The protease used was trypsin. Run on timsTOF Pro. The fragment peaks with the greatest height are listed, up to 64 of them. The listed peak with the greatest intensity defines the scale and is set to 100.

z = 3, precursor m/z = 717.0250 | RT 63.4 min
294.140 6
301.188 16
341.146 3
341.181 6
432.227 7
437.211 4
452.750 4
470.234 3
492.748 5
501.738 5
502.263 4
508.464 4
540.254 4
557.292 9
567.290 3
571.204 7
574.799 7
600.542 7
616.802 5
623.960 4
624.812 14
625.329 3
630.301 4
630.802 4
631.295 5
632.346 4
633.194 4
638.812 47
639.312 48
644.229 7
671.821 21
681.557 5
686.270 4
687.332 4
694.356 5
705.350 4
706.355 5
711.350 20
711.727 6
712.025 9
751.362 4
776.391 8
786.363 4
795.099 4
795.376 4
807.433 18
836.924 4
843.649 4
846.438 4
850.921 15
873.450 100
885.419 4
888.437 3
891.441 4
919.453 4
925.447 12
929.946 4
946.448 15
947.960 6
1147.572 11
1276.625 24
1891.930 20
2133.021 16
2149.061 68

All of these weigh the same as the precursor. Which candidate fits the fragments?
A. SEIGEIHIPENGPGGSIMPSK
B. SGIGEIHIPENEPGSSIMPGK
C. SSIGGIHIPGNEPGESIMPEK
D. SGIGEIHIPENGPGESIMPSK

Final answer: B, SGIGEIHIPENEPGSSIMPGK. Count the b and y ions that match: 5 for A, 16 for B, 0 for C and 8 for D.

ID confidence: 0.99
Interpreted peaks:
- y3, 301.19
- internal PEN, 341.15
- y4, 432.23
- internal GEIH, 437.21
- b9 2+, 452.75
- y10-H2O 2+, 492.75
- b6, 557.29
- b12-NH3 2+, 630.30
- b12-NH3 2+ iso1, 630.80
- y6, 632.35
- b12 2+, 638.81
- b12 2+ iso1, 639.31
- y13 2+, 671.82
- b13 2+, 687.33
- b7, 694.36
- p-NH3 3+, 711.35
- y8, 776.39
- b8, 807.43
- b17-NH3 2+, 850.92
- y9, 873.45
- y18 2+, 946.45
- b11, 1147.57
- b12, 1276.63
- y18, 1891.93
- p, 2149.06